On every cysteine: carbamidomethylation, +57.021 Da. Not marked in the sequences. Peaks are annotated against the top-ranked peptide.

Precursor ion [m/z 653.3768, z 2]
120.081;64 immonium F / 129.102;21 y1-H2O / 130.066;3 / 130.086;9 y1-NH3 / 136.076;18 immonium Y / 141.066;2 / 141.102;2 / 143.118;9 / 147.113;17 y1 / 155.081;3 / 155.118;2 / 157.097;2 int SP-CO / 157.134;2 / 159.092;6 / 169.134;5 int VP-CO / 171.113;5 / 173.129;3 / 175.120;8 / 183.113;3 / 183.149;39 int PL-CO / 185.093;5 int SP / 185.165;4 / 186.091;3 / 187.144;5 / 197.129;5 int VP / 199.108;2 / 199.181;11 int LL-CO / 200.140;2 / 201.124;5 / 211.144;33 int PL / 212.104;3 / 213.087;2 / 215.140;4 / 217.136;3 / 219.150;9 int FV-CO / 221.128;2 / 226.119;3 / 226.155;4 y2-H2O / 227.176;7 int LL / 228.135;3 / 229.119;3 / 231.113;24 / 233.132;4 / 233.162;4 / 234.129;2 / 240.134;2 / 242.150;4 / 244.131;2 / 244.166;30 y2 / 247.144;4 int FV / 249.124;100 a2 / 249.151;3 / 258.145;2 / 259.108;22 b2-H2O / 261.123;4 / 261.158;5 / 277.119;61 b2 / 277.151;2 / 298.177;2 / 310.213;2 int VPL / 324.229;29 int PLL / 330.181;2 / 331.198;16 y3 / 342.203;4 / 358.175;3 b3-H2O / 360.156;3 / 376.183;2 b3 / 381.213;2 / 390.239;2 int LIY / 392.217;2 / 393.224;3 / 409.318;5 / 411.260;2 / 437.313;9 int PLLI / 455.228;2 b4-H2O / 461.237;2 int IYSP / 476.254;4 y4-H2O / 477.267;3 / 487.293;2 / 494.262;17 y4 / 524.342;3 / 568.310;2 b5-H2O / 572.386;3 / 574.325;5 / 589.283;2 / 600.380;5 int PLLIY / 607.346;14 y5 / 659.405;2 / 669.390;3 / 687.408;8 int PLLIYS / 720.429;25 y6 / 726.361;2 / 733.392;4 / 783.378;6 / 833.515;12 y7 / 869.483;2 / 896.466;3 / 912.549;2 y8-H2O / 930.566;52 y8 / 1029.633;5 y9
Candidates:
* EFVPLLIYSPK (99%)
Monoisotopic mass: 1304.7380 Da
Error: +0.8 ppm
Backbone bonds with an ion: 9 of 10
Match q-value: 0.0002

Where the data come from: Digestion of the proteins employed trypsin. Mass spectrometer: Q Exactive HF. Fragmentation method: HCD.